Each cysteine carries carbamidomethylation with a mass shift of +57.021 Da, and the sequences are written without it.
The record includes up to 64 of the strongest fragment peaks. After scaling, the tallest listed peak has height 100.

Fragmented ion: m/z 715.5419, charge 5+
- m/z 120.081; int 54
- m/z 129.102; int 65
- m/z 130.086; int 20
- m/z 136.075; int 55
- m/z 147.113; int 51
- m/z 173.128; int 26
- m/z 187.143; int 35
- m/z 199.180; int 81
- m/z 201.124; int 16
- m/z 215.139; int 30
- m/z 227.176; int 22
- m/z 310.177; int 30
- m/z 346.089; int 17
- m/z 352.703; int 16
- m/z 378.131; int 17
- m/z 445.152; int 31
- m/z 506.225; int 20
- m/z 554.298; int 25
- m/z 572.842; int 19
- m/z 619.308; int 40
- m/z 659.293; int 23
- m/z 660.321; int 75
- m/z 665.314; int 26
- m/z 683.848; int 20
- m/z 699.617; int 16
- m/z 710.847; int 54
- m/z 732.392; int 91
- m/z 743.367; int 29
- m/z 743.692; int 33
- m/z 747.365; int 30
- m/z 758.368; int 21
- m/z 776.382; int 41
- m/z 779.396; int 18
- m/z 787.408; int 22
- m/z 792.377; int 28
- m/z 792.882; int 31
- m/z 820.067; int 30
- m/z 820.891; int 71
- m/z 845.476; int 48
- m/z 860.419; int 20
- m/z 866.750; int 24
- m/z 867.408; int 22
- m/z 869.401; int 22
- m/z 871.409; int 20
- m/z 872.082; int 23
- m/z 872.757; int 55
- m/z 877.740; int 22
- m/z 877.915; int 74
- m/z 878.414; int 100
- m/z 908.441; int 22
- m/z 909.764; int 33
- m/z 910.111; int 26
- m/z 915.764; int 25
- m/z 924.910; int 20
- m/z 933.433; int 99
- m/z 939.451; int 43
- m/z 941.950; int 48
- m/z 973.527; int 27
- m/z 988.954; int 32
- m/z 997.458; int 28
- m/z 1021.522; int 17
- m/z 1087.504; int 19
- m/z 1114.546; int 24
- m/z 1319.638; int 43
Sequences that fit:
1. LTVDDDVAEGTMVGDHTRLEFHNIETGIMTEK [probable]
Molecular formula: C151H241N41O55S2
Explained intensity: 29%
Bond coverage: 13 of 31
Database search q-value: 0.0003
Precursor neutral mass: 3572.673 Da
Identified fragments: Imm-F at 120.081, y1-H2O at 129.102, y1-NH3 at 130.086, y1 at 147.113, a2 at 187.143, b2 at 215.139, int DDD at 346.089, b6 at 659.293, y19+++ at 743.367, b7 at 758.368, y20+++ at 776.382, y7 at 779.396, y21+++ at 820.067, y23+++ at 872.757, y8 at 908.441, y24+++ at 915.764, y25+++ at 939.451, b10-H2O at 997.458, y9 at 1021.522, y29+++ at 1087.504, y19++ at 1114.546

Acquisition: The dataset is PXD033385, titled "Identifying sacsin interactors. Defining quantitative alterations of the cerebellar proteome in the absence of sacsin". The study covers Homo sapiens and Mus musculus. Conditions of this sample: strain: C57BL/6; material: cerebellum; genotype: wild type; extract: whole tissue lysate (8 M urea); method: Orbitrap Exploris 480. Protease used: trypsin. For these spectra the fragmentation method was HCD.